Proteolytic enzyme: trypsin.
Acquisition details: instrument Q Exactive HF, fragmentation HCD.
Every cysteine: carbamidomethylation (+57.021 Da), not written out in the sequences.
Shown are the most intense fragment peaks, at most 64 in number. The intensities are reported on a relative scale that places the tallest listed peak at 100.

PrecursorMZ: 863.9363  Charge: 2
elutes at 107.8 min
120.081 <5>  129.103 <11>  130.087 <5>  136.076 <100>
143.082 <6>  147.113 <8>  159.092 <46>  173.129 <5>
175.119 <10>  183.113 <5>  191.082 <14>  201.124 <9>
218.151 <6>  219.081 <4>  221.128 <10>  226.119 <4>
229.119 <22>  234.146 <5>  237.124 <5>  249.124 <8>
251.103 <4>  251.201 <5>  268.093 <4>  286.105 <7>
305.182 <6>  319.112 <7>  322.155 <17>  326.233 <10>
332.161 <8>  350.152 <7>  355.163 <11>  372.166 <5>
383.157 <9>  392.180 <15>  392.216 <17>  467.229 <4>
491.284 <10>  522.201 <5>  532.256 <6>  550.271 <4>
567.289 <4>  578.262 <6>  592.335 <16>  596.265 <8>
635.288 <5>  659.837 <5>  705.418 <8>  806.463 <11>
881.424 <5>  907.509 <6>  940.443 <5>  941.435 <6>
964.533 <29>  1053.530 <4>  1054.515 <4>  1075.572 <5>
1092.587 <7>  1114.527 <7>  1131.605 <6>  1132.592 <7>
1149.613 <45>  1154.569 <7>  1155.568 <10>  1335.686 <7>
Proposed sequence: IDYWGQGTTITVSSAK
Conf.: confident
Chemical formula: C77H119N19O26 | Precursor mass error: +0.4 ppm | Backbone bonds with an ion: 14 of 15 | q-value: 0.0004 | Precursor neutral mass: 1725.858 Da | Residues the ladder does not order: I1-D2
Marked peaks:
129.103	y1-H2O
130.087	y1-NH3
136.076	Y immonium
147.113	y1
159.092	W immonium
201.124	a2
218.151	y2
229.119	b2
305.182	y3
322.155	int. YW-CO
350.152	int. YW
372.166	int. WGQ
392.180	b3
392.216	y4
491.284	y5
522.201	int. DYWG
550.271	a4
578.262	b4
592.335	y6
635.288	b5
659.837	y13-NH3^2+
705.418	y7
806.463	y8
907.509	y9
964.533	y10
1075.572	y11-NH3
1092.587	y11
1131.605	y12-H2O
1132.592	y12-NH3
1149.613	y12
1335.686	y13